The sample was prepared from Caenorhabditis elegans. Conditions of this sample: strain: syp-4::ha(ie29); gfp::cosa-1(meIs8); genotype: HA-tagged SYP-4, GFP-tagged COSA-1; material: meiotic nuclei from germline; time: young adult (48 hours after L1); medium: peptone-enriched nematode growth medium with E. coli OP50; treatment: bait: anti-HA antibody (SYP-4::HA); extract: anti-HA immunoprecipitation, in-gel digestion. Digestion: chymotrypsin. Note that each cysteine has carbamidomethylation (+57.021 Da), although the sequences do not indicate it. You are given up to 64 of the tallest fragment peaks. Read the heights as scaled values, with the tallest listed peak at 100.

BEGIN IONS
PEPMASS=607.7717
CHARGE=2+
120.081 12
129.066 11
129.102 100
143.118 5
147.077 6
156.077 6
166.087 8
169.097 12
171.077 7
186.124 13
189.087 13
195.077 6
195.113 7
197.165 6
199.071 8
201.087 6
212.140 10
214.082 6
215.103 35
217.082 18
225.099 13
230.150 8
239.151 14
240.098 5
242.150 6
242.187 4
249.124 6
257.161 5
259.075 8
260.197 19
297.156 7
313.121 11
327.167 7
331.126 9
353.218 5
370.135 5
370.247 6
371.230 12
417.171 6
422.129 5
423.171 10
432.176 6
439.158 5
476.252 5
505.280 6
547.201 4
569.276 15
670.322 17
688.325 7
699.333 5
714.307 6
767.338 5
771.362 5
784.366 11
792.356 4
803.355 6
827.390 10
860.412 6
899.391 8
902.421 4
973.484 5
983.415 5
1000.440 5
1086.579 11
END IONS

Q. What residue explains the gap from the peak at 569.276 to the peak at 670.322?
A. The two peaks differ by 101.046; this matches threonine (T), residue mass 101.048.

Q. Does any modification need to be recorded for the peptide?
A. Yes, record oxidation on M9.

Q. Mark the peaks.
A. 215.103 is b2+, 670.322 is y5+, 569.276 is y4+, 120.081 is imm F, 784.366 is y6+, 313.121 is y2+, 423.171 is y3-H2O+, 331.126 is TDN internal, 166.087 is y1+, 899.391 is y7+, 505.280 is y4-CH4SO+, 249.124 is y2-CH4SO+, 767.338 is y6-NH3+, 983.415 is y8-NH3+, 1000.440 is y8+, 902.421 is b8+

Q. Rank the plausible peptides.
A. VDTDNTKQM(+15.99)F, 99%

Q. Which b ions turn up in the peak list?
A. b2 and b8.